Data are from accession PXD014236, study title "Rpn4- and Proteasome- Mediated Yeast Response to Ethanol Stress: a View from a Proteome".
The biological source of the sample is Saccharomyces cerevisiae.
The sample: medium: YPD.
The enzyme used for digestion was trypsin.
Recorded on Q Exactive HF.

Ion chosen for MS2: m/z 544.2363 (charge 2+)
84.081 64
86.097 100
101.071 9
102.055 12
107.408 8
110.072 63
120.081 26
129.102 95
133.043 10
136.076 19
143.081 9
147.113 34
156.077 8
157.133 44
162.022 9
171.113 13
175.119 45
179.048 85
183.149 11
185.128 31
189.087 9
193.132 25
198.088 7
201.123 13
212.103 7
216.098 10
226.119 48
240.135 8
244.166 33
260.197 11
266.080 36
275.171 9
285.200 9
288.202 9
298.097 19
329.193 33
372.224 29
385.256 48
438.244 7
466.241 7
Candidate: NTLHC[Carbamidomethyl]PVSC[Carbamidomethyl]
Estimated confidence: 0.98
Modified residues: carbamidomethylation on C5 and carbamidomethylation on C9; Mass error: -0.6 ppm; Intensity explained: 30%; Source protein: Phosphoacetylglucosamine mutase (PCM1, P38628); Protein positions: 364-372; Protein's organism: Saccharomyces cerevisiae; Termini: one end was not made by the enzyme; Residues the ladder does not order: N1-T2, L3-H4, C5-V7
Marked peaks:
L/I immonium 86.097
H immonium 110.072
C(cam) immonium 133.043
y1 179.048
b2-H2O 198.088
b2 216.098
y2 266.080
a4 438.244
b4 466.241